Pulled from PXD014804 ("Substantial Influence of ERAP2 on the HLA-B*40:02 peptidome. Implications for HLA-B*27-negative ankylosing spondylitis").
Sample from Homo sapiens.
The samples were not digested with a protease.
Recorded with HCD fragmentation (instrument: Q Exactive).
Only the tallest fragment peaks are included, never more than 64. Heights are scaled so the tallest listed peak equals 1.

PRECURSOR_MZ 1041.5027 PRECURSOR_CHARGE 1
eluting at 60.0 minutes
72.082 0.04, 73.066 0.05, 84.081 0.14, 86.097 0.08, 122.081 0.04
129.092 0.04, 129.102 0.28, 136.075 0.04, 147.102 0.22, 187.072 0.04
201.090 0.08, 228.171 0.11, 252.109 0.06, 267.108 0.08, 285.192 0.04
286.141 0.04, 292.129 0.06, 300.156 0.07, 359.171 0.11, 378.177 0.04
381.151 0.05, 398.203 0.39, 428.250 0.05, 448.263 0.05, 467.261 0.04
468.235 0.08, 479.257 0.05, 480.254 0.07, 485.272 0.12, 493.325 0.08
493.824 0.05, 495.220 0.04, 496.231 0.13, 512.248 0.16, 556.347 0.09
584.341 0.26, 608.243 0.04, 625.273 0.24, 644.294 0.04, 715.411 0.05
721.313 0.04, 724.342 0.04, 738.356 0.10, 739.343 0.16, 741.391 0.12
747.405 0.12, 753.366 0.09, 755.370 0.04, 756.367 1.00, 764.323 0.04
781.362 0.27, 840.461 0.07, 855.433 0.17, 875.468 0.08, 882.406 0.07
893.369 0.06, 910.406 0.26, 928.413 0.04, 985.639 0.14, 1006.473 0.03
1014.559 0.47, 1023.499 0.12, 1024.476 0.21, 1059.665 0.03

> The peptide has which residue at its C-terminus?
Leucine or isoleucine, i.e. L/I.

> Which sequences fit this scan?
GEVPFNHEI 0.99

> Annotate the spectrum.
398.203: y3
512.248: y4
756.367: y6
855.433: y7
187.072: b2
286.141: b3
781.362: b7
910.406: b8
495.220: y4-NH3
738.356: y6-H2O
739.343: y6-NH3
753.366: a7
882.406: a8
1024.476: p-NH3
252.109: internal NH
267.108: internal HE
359.171: internal PFN
381.151: internal NHE
496.231: internal PFNH
625.273: internal PFNHE
72.082: imm V
86.097: imm L/I
Likely interfering peptide: AEVKGVYQF, charge 1, m/z 1040.54; its peaks: b3 300.156, b4 428.250, b5 485.272, b6 584.341, y6 741.391, b7 747.405, y7 840.461, b8 875.468